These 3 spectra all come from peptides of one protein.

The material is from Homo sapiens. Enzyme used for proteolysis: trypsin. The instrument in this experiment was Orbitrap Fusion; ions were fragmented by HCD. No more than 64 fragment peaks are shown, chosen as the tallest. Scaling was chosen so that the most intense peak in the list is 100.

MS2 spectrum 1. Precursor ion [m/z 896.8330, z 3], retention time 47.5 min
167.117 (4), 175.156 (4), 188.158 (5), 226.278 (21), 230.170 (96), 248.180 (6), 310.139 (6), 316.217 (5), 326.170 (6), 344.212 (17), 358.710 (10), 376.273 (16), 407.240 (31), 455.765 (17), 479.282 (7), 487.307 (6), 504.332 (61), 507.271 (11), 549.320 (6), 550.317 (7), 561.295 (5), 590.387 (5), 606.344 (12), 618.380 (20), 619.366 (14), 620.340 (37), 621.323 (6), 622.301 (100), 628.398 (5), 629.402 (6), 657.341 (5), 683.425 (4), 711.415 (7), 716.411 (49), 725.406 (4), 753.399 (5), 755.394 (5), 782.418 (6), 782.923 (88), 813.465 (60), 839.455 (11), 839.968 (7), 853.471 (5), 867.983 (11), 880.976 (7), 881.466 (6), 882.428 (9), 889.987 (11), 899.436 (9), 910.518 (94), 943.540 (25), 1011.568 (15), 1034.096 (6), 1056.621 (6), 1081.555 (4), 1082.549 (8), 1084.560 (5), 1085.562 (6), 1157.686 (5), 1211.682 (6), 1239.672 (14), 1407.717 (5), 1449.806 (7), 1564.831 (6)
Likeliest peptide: (+229.16)-NYDPYK(+229.16)PLDITPPPDQK(+229.16)
Posterior probability: 0.99
Assigned peaks:
622.301 b3
230.170 intact tag
910.518 y6
782.923 b9++
504.332 y2
813.465 y5
716.411 y4
620.340 b6++
407.240 y5++
943.540 internal-PYK(+229.16)PLD
618.380 internal-PYK(+229.16)
455.765 y6++
344.212 b1
376.273 y1
1011.568 y7
1239.672 b6
619.366 y3
889.987 b11++
507.271 b2
839.455 b10++
358.710 y4++
882.428 b5
880.976 b11-H2O++
1449.806 b8
479.282 a2
1564.831 b9
310.139 internal-PPD
487.307 y2-NH3
1211.682 a6
1034.096 y14++
326.170 internal-PLD
881.466 b11-NH3++
1084.560 b15-NH3++
316.217 a1
683.425 internal-K(+229.16)PLD
725.406 b8++

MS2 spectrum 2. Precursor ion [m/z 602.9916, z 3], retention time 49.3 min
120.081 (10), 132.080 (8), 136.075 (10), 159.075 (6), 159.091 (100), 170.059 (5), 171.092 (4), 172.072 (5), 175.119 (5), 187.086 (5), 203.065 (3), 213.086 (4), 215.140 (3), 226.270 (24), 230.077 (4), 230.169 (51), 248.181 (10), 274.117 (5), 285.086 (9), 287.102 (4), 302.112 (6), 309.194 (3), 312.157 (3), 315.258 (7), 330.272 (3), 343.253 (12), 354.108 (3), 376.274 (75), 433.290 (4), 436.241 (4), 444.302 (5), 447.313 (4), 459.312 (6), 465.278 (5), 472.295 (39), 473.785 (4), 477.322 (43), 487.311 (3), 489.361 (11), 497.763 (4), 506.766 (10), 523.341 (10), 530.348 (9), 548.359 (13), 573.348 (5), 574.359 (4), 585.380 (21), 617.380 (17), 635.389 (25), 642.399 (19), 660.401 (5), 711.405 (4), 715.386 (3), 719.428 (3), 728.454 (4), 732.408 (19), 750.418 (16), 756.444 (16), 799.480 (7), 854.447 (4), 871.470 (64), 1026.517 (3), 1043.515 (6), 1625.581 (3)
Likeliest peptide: (+229.16)-LELGNDWDSATK(+229.16)
Posterior probability: 0.99
Assigned peaks:
159.091 immonium W
376.274 y1
871.470 b6
230.169 intact tag
477.322 y2
472.295 b2
635.389 y4
585.380 b3
732.408 y5-H2O
642.399 b4
617.380 y4-H2O
750.418 y5
756.444 b5
548.359 y3
343.253 b1
530.348 y3-H2O
315.258 a1
459.312 y2-H2O
159.075 internal-SA
302.112 internal-DW
274.117 internal-DW-CO
172.072 internal-GN
444.302 a2
230.077 internal-ND
854.447 b6-NH3
203.065 internal-DS
309.194 y4-H2O++

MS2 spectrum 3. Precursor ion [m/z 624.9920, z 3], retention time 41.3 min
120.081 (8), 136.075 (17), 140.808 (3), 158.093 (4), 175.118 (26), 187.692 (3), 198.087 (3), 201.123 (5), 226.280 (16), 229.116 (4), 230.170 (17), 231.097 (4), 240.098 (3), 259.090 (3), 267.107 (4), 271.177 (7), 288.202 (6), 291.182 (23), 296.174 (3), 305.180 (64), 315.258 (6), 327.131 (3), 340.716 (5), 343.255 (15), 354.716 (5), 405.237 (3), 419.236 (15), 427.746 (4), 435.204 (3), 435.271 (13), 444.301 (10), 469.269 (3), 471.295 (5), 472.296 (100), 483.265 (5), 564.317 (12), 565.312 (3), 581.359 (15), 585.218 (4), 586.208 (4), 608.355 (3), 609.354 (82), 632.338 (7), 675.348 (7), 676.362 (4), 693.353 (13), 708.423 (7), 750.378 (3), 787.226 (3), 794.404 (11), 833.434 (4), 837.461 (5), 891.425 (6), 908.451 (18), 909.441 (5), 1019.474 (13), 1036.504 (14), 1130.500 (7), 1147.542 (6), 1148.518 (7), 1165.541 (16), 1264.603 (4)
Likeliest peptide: (+229.16)-IEHVEQNTEEFLR
Posterior probability: 0.99
Assigned peaks:
472.296 b2
609.354 b3
305.180 b3++
175.118 y1
908.451 y7
230.170 intact tag
1165.541 y9
343.255 b1
581.359 a3
419.236 b5++
1036.504 y8
435.271 y3
1019.474 y8-NH3
693.353 y5
564.317 y4
794.404 y6
444.301 a2
120.081 immonium F
675.348 y5-H2O
708.423 b4
271.177 y2-NH3
1148.518 y9-NH3
891.425 y7-NH3
288.202 y2
1147.542 y9-H2O
315.258 a1
837.461 b5
354.716 b4++
483.265 b6++
201.123 internal-VE-CO
158.093 y1-NH3
231.097 internal-TE
1264.603 y10
229.116 internal-VE
267.107 internal-EH
296.174 b3-H2O++
259.090 internal-EE

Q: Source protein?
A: Protein mono-ADP-ribosyltransferase PARP4 (PARP4, Q9UKK3).